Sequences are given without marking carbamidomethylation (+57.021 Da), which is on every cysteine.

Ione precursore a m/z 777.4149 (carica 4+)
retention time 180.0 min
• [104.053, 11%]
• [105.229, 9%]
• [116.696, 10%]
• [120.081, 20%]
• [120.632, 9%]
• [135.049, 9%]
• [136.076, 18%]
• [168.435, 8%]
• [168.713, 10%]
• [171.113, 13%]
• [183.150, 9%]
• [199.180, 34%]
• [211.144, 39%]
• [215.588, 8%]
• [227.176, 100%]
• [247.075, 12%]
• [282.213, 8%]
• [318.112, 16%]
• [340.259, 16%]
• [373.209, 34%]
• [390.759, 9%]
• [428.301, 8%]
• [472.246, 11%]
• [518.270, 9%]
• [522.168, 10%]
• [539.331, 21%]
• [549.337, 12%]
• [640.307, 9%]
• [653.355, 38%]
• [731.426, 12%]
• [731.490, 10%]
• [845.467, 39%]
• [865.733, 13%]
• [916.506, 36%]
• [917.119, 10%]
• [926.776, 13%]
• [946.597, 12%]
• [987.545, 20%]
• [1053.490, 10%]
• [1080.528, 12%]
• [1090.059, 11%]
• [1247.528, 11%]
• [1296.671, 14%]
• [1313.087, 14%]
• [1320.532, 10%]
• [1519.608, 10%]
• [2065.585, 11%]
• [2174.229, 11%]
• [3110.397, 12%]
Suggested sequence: LLIPERDPLEEIAESSPQTAANSAAELLK isolated at M+1 (confidence 90%)
Monoisotopic mass: 3104.6241 Da
Backbone bonds with an ion: 7 of 28
Protein: Tensin-3 (TNS3, Q68CZ2)
Protein positions: 1278-1306
Protein's organism: Homo sapiens
Neutral mass: 3105.630 Da (M+1 peak)
Peak assignments:
ion	m/z
a2+	199.180
b2+	227.176
b3+	340.259
b11++	653.355
y7+	731.426
y8+	845.467
y9+	916.506
y10+	987.545
y13-NH3+	1296.671

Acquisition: The sample was obtained from Homo sapiens. The sample: material: cells; strain: 143B.TK- and its rho0 derivative (mixed); method: SILAC labelling, Q Exactive; silac mix: rho0 cells versus parental 143B.TK- cells. Peptides were generated by digestion with trypsin. The fragments were produced by HCD.